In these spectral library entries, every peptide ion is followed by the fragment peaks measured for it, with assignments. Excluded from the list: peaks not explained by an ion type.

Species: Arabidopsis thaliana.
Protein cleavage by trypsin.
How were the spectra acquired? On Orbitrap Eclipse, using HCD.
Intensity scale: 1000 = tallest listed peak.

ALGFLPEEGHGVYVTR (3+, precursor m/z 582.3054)
120.080 <112> imm F, 157.133 <452> a2, 177.101 <88> int. GF-CO, 185.128 <197> b2, 205.096 <112> int. GF,
227.101 <57> int. PE, 242.149 <92> b3, 318.180 <67> int. LGF, 356.145 <62> int. PEE, 361.222 <73> a4,
389.217 <65> b4, 509.258 <85> y9++, 538.297 <63> y4, 550.224 <37> int. PEEGH, 573.779 <40> y10++,
613.298 <50> y11-H2O++, 622.306 <1000> y11++, 669.839 <34> y12-H2O++, 678.848 <202> y12++, 694.387 <177> y6,
780.890 <98> y14++, 781.396 <110> y14++ isotope, 831.442 <58> y7, 888.466 <156> y8, 1017.503 <101> y9,
1146.549 <68> y10, 1243.602 <264> y11
Confidence: 99%

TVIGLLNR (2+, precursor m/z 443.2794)
86.096 <334> imm L/I, 158.092 <15> y1-NH3, 171.113 <32> int. IG, 173.128 <1000> a2, 175.119 <68> y1,
183.113 <13> b2-H2O, 201.123 <328> b2, 272.135 <56> y2-NH3, 284.197 <36> int. IGL, 289.162 <29> y2,
343.224 <13> y6++, 385.221 <20> y3-NH3, 402.246 <69> y3, 515.330 <72> y4, 555.327 <29> y5-NH3,
572.351 <582> y5, 668.410 <38> y6-NH3, 685.434 <771> y6, 784.503 <16> y7
Confidence: 99%

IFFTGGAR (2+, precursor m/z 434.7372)
86.096 <1000> imm L/I, 120.080 <909> imm F, 158.092 <56> y1-NH3, 175.118 <89> y1, 233.164 <688> a2,
261.159 <147> b2, 343.171 <67> y4-NH3, 360.199 <222> y4, 461.245 <416> y5, 590.307 <73> y6-H2O,
608.314 <950> y6, 755.384 <303> y7
Confidence: 99%

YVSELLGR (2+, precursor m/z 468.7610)
86.096 <1000> imm L/I, 136.075 <677> imm Y, 175.118 <108> y1, 199.180 <500> int. LL-CO, 217.081 <53> int. SE,
227.175 <64> int. LL, 232.139 <60> y2, 235.143 <602> a2, 263.139 <90> b2, 328.199 <58> y3-NH3,
330.165 <61> int. SEL, 458.308 <119> y4, 587.348 <72> y5, 674.382 <888> y6, 773.447 <87> y7
Confidence: 99%

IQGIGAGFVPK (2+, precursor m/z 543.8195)
84.082 <67> imm K-NH3, 86.097 <1000> imm L/I, 120.082 <171> imm F, 129.104 <88> y1-H2O, 147.114 <85> y1,
169.135 <313> int. VP-CO, 197.131 <144> int. VP, 225.126 <147> b2-NH3, 226.158 <79> y2-H2O, 242.153 <353> b2,
244.169 <536> y2, 299.175 <312> b3, 333.161 <71> int. GAGF, 343.238 <88> y3, 547.334 <82> y5,
675.392 <299> y7, 788.479 <74> y8, 845.500 <613> y9, 956.538 <73> y10-NH3
Confidence: 99%